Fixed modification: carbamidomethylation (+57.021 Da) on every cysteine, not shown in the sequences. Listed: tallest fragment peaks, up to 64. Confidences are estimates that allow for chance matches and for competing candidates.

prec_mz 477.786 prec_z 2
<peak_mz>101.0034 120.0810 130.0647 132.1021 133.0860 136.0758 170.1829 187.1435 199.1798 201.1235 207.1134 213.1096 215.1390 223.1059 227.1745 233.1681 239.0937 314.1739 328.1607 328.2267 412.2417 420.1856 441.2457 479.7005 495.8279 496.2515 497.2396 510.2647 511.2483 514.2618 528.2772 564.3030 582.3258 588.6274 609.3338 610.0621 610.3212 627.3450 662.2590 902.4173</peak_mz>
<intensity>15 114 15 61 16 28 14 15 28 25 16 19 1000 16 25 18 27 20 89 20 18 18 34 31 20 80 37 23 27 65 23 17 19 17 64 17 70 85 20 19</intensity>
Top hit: ISVNNVLPV
P(correct): 0.98
Modifications: none | Calculated mass: 953.5546 Da | Cleavages seen: 4 of 8 | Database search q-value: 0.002 | Protein match: Cathepsin D (CTSD, P07339) | Residues: 206-214 | Organism: Homo sapiens | Measured neutral mass: 953.557 Da | Residues whose order the peaks leave open: I1-S2, V3-N5, P8-V9
Peak labels:
y2: 215.1390
y3: 328.2267
b2: 201.1235
b5: 528.2772
b6: 627.3450
b5-H2O: 510.2647
b5-NH3: 511.2483
b6-H2O: 609.3338
b6-NH3: 610.3212
internal-VNN: 328.1607
internal-NNVL: 441.2457

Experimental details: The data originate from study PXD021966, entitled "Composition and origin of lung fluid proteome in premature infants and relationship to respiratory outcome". The sample is from Homo sapiens. Global proteomics of tracheal aspirate and plasma from intubated extremely premature infants with lung injury, to find the composition and origin of lung fluid proteins and candidate biomarkers of later respiratory outcome. This deposit contains tracheal aspirate and plasma runs from different infants. The sample: material: tracheal aspirate; clinical group: intubated premature infant with lung injury. enzyme=trypsin. Measured on Q Exactive (HCD).